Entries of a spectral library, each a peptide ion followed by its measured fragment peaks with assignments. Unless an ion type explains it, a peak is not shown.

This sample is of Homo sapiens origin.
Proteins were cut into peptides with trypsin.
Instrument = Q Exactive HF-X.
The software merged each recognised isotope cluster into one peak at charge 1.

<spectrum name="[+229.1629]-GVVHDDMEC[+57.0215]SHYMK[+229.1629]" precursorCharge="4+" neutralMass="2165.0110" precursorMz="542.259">
<mz_values>102.055 104.053 110.071 133.043 136.076 197.103 219.080 225.098 230.170 231.061 247.075 253.093 261.090 273.135 287.192 301.130 358.265 362.101 368.120 376.117 376.276 385.129 386.260 457.333 485.328 491.145 507.316 622.387 670.379 680.297 737.415 807.439 834.431 852.441 894.470 955.488 983.481 1054.501 1084.527 1094.514 1112.524 1165.535 1244.561 1272.555 1314.584 1341.578 1429.613 1544.638 1681.700</mz_values>
<intensity_values>3 3 100 5 13 3 2 2 30 1 1 4 2 2 6 2 11 3 3 1 32 1 39 7 50 1 38 10 35 1 13 11 2 58 4 4 10 6 4 2 21 2 2 5 4 2 3 5 2</intensity_values>
<assignment>"imm(E)" "imm(M)" "imm(H)" "imm(C(cam))" "imm(Y)" "int. SH-CO" "int. DM-CO" "int. SH" "whole tag" "int. DD" "int. DM" "int. HD" "int. ME" "int. HY-CO" "b1" "int. HY" "a2" "int. DDM" "int. HDD" "int. DME" "y1" "int. C[+57.0215]SH" "b2" "a3" "b3" "int. DDME" "y2" "b4" "y3" "b10^2" "b5" "y4" "b6-H2O" "b6" "y5" "a7" "b7" "y6" "a8" "b8-H2O" "b8" "y7-H2O" "a9" "b9" "y8" "b10-H2O" "y9" "y10" "y11"</assignment>
</spectrum>
Probability correct: 99%

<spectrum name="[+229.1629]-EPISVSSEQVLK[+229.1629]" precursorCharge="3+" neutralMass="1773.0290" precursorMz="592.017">
<mz_values>101.071 102.055 230.170 331.218 359.213 376.276 456.266 489.360 541.355 569.350 588.429 628.386 638.372 656.382 698.476 699.461 716.488 727.455 737.440 755.451 824.475 842.483 911.505 929.513 1058.559</mz_values>
<intensity_values>6 7 75 4 24 100 7 83 9 24 26 4 31 44 6 6 9 6 12 20 16 17 7 4 9</intensity_values>
<assignment>"imm(Q)" "imm(E)" "whole tag" "a1" "b1" "y1" "b2" "y2" "a3" "b3" "y3" "a4" "b4-H2O" "b4" "y4-H2O" "y4-NH3" "y4" "a5" "b5-H2O" "b5" "b6-H2O" "b6" "b7-H2O" "b7" "b8"</assignment>
</spectrum>
Probability correct: 99%